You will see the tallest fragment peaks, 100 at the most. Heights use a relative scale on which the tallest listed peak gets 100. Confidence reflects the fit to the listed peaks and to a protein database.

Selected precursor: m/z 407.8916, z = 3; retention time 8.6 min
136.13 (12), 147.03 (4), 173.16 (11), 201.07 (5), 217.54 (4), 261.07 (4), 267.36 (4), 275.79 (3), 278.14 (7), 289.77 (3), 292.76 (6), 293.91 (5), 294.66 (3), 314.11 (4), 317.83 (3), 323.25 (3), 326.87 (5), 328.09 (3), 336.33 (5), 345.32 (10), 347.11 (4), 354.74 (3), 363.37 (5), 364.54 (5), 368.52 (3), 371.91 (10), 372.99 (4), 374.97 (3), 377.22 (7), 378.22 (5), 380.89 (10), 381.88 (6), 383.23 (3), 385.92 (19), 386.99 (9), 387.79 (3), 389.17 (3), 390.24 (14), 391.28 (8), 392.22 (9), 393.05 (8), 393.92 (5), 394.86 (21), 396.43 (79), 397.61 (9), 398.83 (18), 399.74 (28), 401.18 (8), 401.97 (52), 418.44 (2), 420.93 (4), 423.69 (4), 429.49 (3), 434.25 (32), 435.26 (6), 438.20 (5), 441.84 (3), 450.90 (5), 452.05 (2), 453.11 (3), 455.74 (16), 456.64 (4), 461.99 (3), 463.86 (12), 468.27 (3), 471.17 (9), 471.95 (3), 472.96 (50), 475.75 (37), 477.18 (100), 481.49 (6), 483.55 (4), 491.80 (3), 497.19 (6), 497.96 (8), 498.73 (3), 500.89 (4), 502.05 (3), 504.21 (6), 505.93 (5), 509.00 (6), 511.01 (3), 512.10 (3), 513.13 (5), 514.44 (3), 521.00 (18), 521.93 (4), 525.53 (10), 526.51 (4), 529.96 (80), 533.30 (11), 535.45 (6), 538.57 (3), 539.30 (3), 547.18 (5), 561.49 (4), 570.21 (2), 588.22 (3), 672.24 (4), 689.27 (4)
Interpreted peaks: 147.03 = y1 | 533.30 = y5 | 472.96 = y9(2+) | 529.96 = y10(2+) | 278.14 = b2 | 588.22 = b5 | 689.27 = b6 | 345.32 = b6(2+) | 521.00 = y10-H2O(2+) | 385.92 = b7-H2O(2+) or y8-H2O(2+) | 394.86 = b7(2+) or y8(2+) | 434.25 = y4 or b3 | 401.97 = prec-H2O(3+) | 136.13 = imm(Y)
Putative peptide: YNRPGTVSSLK
Match probability: 99%
Mods: none
Elemental formula: C53H88N16O17
Precursor mass error: +1.3 ppm
Intensity explained: 32%
Bond coverage: 5 of 10
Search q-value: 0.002
From protein: Protein DEK (DEK, P35659)
Residues: 114-124
Taxon: Homo sapiens
Measured neutral mass: 1220.653 Da
Termini: one end was not made by the enzyme

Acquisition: The sample is from Homo sapiens. The study asks whether cannabidiol (CBD) acts on autophagy in HIV-1 infected myeloid cells. Lysates of HIV-1 infected U1 monocytes and PMA-differentiated U1 macrophages were pulled down with biotinylated CBD or D-biotin control on streptavidin beads, washed at low (TNE50) or high (TNE300) salt, and bound proteins were identified by LC-MS/MS. Sample details: strain: U1 (HIV-1 infected promonocytic cell line); material: cell lysate, monocytes; treatment: D-biotin (control bait); extract: streptavidin pull-down, low salt wash (TNE50 + 0.1% NP40). Peptides were produced with trypsin as the protease. These are CID spectra acquired on Orbitrap Fusion. Fragment tolerance: 0.5 m/z.